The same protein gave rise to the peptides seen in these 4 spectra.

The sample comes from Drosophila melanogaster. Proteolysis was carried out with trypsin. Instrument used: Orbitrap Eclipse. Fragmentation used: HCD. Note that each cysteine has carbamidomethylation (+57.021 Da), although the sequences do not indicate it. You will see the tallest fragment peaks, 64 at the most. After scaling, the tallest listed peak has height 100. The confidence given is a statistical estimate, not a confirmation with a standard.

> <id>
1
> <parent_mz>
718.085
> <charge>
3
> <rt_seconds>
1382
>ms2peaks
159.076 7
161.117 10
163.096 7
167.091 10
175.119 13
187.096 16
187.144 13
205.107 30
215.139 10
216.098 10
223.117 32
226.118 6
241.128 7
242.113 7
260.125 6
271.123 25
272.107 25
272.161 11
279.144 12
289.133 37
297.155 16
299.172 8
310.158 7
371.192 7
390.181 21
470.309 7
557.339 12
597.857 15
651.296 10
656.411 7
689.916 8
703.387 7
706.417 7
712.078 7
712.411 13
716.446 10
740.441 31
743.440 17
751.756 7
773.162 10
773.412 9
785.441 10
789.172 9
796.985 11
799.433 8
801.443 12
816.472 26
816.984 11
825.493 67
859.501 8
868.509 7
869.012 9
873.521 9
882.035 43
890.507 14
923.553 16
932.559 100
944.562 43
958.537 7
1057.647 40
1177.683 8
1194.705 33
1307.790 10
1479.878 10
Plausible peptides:
- CKTLGITALHIKLRATGGNK | 99%
Peak identities:
* 159.076 = internal TG
* 187.144 = internal TL-CO
* 215.139 = internal TL
* 216.098 = internal TGG
* 271.123 = b2-H2O+
* 272.107 = b2-NH3+
* 272.161 = internal TLG
* 289.133 = b2+
* 390.181 = b3+
* 597.857 = y11++
* 689.916 = y13++
* 703.387 = y7+
* 712.078 = precursor-H2O+++
* 712.411 = precursor-NH3+++
* 740.441 = y14++
* 796.985 = y15++
* 816.472 = y8+
* 816.984 = y16-NH3++
* 825.493 = y16++
* 873.521 = y17-NH3++
* 882.035 = y17++
* 923.553 = y18-H2O++
* 932.559 = y18++
* 944.562 = y9+
* 958.537 = b9+
* 1057.647 = y10+
* 1177.683 = y11-NH3+
* 1194.705 = y11+
* 1307.790 = y12+
* 1479.878 = y14+

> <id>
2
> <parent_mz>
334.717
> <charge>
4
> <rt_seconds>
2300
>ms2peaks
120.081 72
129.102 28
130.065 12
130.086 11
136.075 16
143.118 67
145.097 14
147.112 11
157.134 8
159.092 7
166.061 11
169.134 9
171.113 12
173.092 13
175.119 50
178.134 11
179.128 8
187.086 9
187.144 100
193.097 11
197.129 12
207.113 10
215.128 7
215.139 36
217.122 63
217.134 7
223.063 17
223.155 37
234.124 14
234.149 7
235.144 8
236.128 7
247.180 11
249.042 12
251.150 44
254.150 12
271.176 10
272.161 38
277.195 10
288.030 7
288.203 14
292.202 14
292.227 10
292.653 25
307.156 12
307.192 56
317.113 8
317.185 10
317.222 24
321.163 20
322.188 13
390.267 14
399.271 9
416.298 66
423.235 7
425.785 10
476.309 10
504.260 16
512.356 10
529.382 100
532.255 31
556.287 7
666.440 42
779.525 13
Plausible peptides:
- TLGITALHIKLR | 99%
Peak identities:
* 175.119 = y1+
* 187.144 = a2+
* 197.129 = b2-H2O+
* 215.139 = b2+
* 254.150 = b3-H2O+
* 271.176 = y2-NH3+
* 272.161 = b3+
* 288.203 = y2+
* 322.188 = internal ALH
* 390.267 = y6++
* 399.271 = y3-NH3+
* 416.298 = y3+
* 423.235 = internal TALH
* 425.785 = y7++
* 476.309 = y8++
* 512.356 = y4-NH3+
* 529.382 = y4+
* 666.440 = y5+
* 779.525 = y6+

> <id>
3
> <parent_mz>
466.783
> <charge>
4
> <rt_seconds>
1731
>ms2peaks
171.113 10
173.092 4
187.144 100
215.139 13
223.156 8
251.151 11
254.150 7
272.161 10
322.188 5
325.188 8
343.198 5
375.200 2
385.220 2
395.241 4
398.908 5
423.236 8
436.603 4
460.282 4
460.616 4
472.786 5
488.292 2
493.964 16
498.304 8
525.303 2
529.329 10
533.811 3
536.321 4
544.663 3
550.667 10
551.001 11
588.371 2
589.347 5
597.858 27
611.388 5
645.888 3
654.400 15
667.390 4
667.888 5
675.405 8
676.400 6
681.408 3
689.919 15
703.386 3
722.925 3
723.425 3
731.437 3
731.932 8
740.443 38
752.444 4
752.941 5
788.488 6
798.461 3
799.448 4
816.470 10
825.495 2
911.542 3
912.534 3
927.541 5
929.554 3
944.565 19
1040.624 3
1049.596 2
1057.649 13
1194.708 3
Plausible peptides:
- TLGITALHIKLRATGGNK | 99%
Peak identities:
* 171.113 = internal LG
* 173.092 = internal TA
* 187.144 = a2+
* 215.139 = b2+
* 223.156 = internal LH-CO
* 251.151 = internal LH
* 254.150 = b3-H2O+
* 272.161 = b3+
* 322.188 = internal ALH
* 343.198 = internal GITA
* 375.200 = y4+
* 398.908 = y11+++
* 423.236 = internal TALH
* 436.603 = y12+++
* 460.282 = y13+++
* 460.616 = y13+++ 13C
* 472.786 = y9++
* 493.964 = y14+++
* 529.329 = y10++
* 550.667 = y16+++
* 551.001 = y16+++ 13C
* 589.347 = y11-NH3++
* 597.858 = y11++
* 645.888 = y12-NH3++
* 654.400 = y12++
* 681.408 = y13-NH3++
* 689.919 = y13++
* 703.386 = y7+
* 731.437 = y14-H2O++
* 731.932 = y14-NH3++
* 740.443 = y14++
* 798.461 = y8-H2O+
* 799.448 = y8-NH3+
* 816.470 = y8+
* 825.495 = y16++
* 927.541 = y9-NH3+
* 944.565 = y9+
* 1040.624 = y10-NH3+
* 1057.649 = y10+
* 1194.708 = y11+
Likely co-fragmented peptide: KQQILLSTQLVK (3+), giving b3+ 385.220, b4+ 498.304, y5+ 588.371, b5+ 611.388, y6+ 675.405, y7+ 788.488

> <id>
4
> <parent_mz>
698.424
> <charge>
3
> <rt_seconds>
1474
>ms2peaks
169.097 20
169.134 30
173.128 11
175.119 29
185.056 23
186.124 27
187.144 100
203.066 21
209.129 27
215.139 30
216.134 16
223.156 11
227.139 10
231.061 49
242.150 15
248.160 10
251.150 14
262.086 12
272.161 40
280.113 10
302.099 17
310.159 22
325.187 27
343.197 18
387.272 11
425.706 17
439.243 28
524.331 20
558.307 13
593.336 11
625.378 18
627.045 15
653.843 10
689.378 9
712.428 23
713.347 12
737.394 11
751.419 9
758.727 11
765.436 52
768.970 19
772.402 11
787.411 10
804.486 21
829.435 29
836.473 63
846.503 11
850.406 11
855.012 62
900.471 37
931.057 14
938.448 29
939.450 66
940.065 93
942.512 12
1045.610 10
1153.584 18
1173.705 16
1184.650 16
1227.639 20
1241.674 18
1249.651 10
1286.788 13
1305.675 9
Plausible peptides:
- TLGITALHIKLRATGGNKTK | 99%
Peak identities:
* 187.144 = a2+
* 215.139 = b2+
* 248.160 = y2+
* 272.161 = b3+
* 343.197 = internal GITA
* 627.045 = y18+++
* 712.428 = y13++
* 768.970 = y14++
* 804.486 = y15++
* 846.503 = y16-NH3++
* 855.012 = y16++
* 931.057 = y18-H2O++
* 940.065 = y18++
* 1045.610 = y10+
* 1173.705 = y11+
* 1286.788 = y12+

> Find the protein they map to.
Small ribosomal subunit protein uS11A (RpS14a, C0HKA0).

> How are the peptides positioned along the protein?
CKTLGITALHIKLRATGGNK (85-104), TLGITALHIKLR (87-98), TLGITALHIKLRATGGNK (87-104), TLGITALHIKLRATGGNKTK (87-106).

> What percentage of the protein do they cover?
The protein has 151 residues and they cover 22 of them (15%).